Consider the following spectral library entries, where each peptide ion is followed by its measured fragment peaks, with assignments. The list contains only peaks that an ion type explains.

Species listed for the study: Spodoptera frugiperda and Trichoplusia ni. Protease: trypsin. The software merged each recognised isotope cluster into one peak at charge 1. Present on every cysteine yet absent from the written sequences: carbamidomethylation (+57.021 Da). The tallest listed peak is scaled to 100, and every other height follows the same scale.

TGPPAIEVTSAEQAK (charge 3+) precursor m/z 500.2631
131.082=6(a2)  159.077=8(b2)  201.123=7(y2-NH3)  218.150=6(y2)  266.150=9(PPA internal)  323.173=5(GPPA internal)  329.183=7(y3-NH3)  346.209=10(y3)
379.236=9(PPAI internal)  406.209=9(b5-H2O)  424.220=32(b5)  457.238=8(y4-H2O)  475.252=23(y4)  519.294=11(b6-H2O)  537.304=29(b6)  546.289=40(y5)
607.346=9(PPAIEV internal)  633.321=89(y6)  638.353=6(a7)  648.337=21(b7-H2O)  666.347=55(b7)  670.856=5(y13++)  716.357=10(y7-H2O)  734.369=100(y7)
747.403=5(b8-H2O)  765.417=11(b8)  833.437=27(y8)  944.470=7(y9-H2O)  962.480=11(y9)  1225.641=7(y12-H2O)  1322.699=13(y13-H2O)
Probability: 0.99

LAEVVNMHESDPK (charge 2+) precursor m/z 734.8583
129.103=7(y1-H2O)  147.113=11(y1)  157.134=11(a2)  185.128=12(b2)  226.153=7(y2-H2O)  244.166=100(y2)  314.172=36(b3)  469.169=11(HESD internal)
712.331=7(y6)  957.414=20(y8)  1056.478=26(y9)  1225.542=62(b11)
Probability: 0.99

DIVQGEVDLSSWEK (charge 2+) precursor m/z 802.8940
201.124=86(a2)  228.135=21(VQ internal)  229.118=67(b2)  258.145=6(y2-H2O)  276.157=7(y2)  328.190=6(b3)  462.237=6(y3)  549.263=16(y4)
630.305=7(y11-H2O++)  630.797=9(y11-NH3++)  636.299=30(y5)  749.383=6(y6)  864.411=9(y7)  963.483=25(y8)  1092.504=10(y9)  1149.545=100(y10)
1260.582=35(y11-NH3)  1277.595=8(y11)  1376.652=8(y12)
Probability: 0.99

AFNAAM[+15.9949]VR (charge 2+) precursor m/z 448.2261
120.081=68(immonium F)  158.093=6(y1-NH3)  175.119=10(y1)  191.118=89(a2)  219.113=20(b2)  274.188=3(y2)  333.156=6(b3)  421.223=9(y3)
428.263=17(y4-CH4SO)  492.261=32(y4)  499.300=28(y5-CH4SO)  563.296=31(y5)  613.343=100(y6-CH4SO)  660.316=16(y6-NH3)  677.340=72(y6)
Probability: 0.99

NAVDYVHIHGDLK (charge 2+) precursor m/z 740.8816
129.102=11(y1-H2O)  136.076=10(immonium Y)  147.113=18(y1)  158.093=44(a2)  186.088=58(b2)  260.197=34(y2)  268.131=5(b3-NH3)  285.156=28(b3)
310.114=5(HGD internal)  400.186=20(b4)  423.201=6(IHGD internal)  432.245=14(y4)  551.295=6(y5-H2O)  563.251=6(b5)  569.305=62(y5)  682.390=26(y6)
732.377=4(parent-NH3++)  799.369=10(b7)  819.446=55(y7)  918.519=22(y8)  1081.577=26(y9)  1196.610=100(y10)  1221.558=16(b11)  1295.672=43(y11)
Probability: 0.99